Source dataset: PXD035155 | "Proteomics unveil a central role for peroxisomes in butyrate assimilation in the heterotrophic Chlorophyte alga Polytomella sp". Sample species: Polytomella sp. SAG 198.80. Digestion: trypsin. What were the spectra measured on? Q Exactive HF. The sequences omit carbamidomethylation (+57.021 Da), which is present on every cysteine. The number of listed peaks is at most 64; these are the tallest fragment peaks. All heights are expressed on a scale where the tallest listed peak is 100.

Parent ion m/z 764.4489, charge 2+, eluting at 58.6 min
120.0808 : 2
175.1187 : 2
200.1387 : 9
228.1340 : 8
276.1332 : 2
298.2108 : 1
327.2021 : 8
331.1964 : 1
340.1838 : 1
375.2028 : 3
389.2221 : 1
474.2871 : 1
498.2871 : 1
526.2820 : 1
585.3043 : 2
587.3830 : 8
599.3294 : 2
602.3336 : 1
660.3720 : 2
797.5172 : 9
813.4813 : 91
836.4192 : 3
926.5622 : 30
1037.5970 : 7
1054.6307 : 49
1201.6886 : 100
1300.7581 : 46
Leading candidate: NIVFQIPELSVLR, probability 99%
Modifications: none | Chemical formula: C71H118N18O19 | Calculated monoisotopic mass: 1526.8821 Da | Precursor error: +0.8 ppm | Matched intensity: 94% | Bond coverage: 7 of 12
Peak identities: 1201.69 -> y(10) | 813.48 -> y(7) | 1054.63 -> y(9) | 1300.76 -> y(11) | 926.56 -> y(8) | 200.14 -> a(2) | 327.20 -> b(3) | 587.38 -> y(5) | 228.13 -> b(2) | 1037.60 -> y(9)-NH3 | 375.20 -> internal-VFQ | 276.13 -> internal-FQ | 585.30 -> b(5)-NH3 | 175.12 -> y(1) | 120.08 -> F immonium | 602.33 -> b(5) | 340.18 -> internal-IPE